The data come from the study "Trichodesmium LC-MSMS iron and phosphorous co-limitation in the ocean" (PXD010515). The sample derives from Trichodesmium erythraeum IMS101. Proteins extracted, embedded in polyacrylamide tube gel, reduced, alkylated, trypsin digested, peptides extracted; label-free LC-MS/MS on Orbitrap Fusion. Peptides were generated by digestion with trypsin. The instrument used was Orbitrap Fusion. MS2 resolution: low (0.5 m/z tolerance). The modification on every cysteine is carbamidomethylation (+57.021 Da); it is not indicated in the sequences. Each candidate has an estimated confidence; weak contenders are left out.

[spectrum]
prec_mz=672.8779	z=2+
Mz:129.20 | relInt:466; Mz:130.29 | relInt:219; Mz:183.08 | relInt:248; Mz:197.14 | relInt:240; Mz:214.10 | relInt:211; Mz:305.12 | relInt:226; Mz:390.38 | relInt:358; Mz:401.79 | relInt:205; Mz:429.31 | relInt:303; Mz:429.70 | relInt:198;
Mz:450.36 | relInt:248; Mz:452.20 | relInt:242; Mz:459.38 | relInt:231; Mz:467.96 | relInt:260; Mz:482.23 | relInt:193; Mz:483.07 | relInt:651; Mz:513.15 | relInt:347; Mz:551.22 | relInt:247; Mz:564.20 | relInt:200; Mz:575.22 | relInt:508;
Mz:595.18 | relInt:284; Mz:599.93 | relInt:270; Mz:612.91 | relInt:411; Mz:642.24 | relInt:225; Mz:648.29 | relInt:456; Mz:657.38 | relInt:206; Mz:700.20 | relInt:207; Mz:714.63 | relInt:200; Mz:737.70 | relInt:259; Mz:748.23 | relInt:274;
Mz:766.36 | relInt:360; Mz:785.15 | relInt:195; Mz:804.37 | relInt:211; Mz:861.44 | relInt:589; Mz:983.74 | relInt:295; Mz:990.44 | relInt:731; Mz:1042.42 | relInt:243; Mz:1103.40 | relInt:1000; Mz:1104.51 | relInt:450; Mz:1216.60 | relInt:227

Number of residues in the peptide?
Peptide length = 12 residues.

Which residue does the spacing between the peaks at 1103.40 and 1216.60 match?
The difference is 113.20, which corresponds to leucine or isoleucine (L/I), residue mass 113.08.

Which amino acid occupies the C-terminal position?
Arginine (R)

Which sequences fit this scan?
KIIEGNDLTVSR - 0.99

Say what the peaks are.
m/z 575.22: y5
m/z 804.37: y7
m/z 861.44: y8
m/z 990.44: y9
m/z 1103.40: y10
m/z 1216.60: y11
m/z 599.93: y11-18(2+)
m/z 214.10: a2
m/z 1104.51: y10 isotope